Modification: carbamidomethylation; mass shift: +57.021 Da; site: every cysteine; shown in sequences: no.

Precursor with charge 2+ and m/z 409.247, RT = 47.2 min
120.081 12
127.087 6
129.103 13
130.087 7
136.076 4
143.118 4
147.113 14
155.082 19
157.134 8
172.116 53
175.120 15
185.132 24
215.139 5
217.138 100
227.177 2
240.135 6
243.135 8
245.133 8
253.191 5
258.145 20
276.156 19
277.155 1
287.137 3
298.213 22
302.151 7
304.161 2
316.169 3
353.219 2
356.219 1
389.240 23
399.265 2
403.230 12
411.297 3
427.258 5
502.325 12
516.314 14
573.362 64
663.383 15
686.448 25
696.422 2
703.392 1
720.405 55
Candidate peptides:
* MIALLEK - secure, 99%
Modified residues: none; Monoisotopic mass: 816.4779 Da; Explained intensity: 57%; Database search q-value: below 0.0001; Protein: MepA, penicillin-insensitive murein endopeptidase (mepA, Q576R8); Protein positions: 120-126; Species: Brucella abortus; Observed mass: 816.479 Da; Residues the ladder does not order: none
Annotated peaks: 217.138 a(2), 573.362 y(5), 686.448 y(6), 389.240 y(3), 298.213 internal-IAL, 258.145 y(2)-H2O, 276.156 y(2), 147.113 y(1), 129.103 y(1)-H2O, 502.325 y(4), 243.135 internal-LE, 245.133 b(2), 130.087 y(1)-NH3, 427.258 internal-ALLE, 215.139 internal-LE-CO, 316.169 b(3), 411.297 internal-IALL, 227.177 internal-LL, 356.219 internal-LLE

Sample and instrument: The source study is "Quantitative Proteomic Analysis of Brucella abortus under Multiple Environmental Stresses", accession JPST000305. The sample analysed here came from Brucella abortus. Experimental condition: strain: 104-M; material: cells. Peptides were produced with trypsin as the protease. The experiment used Q Exactive as its mass spectrometer.